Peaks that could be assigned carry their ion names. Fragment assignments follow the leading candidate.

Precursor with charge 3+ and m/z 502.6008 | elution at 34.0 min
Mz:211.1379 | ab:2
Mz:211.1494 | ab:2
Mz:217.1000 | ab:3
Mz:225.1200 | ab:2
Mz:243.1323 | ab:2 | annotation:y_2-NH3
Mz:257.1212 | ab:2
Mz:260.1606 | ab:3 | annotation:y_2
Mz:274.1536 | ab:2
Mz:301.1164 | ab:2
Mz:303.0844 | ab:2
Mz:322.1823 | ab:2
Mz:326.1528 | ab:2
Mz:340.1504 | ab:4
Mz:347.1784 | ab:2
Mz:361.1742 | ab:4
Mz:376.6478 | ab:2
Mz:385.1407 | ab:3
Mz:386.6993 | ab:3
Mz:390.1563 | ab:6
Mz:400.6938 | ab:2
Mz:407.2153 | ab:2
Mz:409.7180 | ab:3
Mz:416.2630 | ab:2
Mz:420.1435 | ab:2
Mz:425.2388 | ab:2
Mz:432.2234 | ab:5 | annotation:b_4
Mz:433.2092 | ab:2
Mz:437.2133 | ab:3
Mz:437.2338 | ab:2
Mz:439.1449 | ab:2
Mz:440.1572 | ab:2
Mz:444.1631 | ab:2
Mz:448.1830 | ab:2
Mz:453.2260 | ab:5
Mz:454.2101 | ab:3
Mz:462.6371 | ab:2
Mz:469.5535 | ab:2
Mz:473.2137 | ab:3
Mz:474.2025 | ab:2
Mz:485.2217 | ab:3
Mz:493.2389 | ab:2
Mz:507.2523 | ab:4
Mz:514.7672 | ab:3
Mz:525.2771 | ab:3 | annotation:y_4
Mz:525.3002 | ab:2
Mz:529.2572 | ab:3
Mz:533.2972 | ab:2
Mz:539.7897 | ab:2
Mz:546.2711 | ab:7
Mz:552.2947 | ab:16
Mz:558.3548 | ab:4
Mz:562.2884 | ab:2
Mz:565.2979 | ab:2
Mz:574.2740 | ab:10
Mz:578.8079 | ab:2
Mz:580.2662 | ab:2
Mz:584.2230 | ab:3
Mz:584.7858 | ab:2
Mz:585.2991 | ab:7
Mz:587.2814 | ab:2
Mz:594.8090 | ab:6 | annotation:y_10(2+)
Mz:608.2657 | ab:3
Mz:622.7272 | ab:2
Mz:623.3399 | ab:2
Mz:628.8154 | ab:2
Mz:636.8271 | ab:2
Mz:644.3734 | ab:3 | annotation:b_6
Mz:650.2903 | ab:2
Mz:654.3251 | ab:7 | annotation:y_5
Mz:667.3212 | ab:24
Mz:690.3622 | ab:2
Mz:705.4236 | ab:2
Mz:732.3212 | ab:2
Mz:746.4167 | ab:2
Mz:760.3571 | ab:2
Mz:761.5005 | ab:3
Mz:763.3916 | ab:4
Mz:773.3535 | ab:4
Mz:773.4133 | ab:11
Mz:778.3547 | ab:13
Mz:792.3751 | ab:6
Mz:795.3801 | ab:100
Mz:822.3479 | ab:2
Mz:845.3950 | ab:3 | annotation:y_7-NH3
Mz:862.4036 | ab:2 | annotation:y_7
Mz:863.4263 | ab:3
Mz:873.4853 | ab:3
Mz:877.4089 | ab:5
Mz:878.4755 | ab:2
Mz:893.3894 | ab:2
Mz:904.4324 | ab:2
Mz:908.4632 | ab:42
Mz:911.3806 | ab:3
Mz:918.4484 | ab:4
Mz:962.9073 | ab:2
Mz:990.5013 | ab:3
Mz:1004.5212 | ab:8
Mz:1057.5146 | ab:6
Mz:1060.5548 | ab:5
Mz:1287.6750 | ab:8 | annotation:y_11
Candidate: FAVNVLHAEHQQL - medium, 70%

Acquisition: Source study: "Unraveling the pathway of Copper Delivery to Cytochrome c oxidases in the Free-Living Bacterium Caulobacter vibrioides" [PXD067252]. Species: Caulobacter vibrioides NA1000. Sample details: strain: NA1000; material: whole cells. The protease used was trypsin. The peptides were measured on timsTOF Pro.